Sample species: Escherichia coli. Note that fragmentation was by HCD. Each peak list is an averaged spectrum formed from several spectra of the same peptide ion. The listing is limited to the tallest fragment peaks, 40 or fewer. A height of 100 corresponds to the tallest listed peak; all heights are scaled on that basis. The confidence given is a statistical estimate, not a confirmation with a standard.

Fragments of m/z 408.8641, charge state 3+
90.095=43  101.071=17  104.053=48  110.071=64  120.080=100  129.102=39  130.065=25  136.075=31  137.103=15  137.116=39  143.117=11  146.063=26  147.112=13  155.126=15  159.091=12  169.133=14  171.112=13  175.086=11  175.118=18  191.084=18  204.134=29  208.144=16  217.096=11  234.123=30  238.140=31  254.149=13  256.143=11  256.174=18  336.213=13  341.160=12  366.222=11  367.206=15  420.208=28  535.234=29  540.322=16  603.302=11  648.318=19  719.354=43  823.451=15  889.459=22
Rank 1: M[Oxidation]STGLALDSEGK (near certain, 99%)
Mods: oxidation on M1 | Molecular formula: C49H85N13O21S | Monoisotopic mass: 1223.5704 Da | Intensity explained: 28% | Protein's organism: Escherichia coli | Residues the ladder does not order: M1-T3, G4-L5, S9-E10
Peak annotations:
m/z 147.11: y1
m/z 204.13: y2
m/z 420.21: y4
m/z 535.23: y5
m/z 648.32: y6
m/z 719.35: y7
m/z 889.46: y9
m/z 129.10: y1-H2O
m/z 104.05: imm(M)